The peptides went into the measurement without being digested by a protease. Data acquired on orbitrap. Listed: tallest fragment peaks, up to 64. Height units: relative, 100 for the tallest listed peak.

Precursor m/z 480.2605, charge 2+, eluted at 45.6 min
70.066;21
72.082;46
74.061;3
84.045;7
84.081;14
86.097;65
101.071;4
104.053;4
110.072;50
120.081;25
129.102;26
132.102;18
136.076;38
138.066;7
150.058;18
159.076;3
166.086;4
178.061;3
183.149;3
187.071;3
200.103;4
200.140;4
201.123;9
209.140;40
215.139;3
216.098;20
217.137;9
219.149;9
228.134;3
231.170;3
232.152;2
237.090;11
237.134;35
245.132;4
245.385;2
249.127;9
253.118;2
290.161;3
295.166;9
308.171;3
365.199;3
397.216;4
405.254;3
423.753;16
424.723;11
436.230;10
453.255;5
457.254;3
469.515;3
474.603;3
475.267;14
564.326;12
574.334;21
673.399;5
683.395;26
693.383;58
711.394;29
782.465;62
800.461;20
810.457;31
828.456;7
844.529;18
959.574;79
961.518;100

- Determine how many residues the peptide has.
  Length: 8 residues.

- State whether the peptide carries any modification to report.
  No modification to report.

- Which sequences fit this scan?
  HVAQKFVM (prob. 99%)

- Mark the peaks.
  150.058 → y1 +M
249.127 → y2 +V
237.134 → b2 +HV
308.171 → b3 +A
436.230 → b4 +Q
564.326 → b5 +K
711.394 → b6 +F
810.457 → b7 +V
290.161 → b3-H2O
693.383 → b6-H2O
209.140 → a2
683.395 → a6
782.465 → a7
475.267 → internal AQKF
72.082 → imm V
84.045 → imm Q-NH3
84.081 → imm K-NH3
101.071 → imm Q
104.053 → imm M
110.072 → imm H
120.081 → imm F

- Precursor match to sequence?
  Compared with the calculated m/z (480.2602), the error amounts to +0.6 ppm.

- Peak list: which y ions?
  y1 and y2.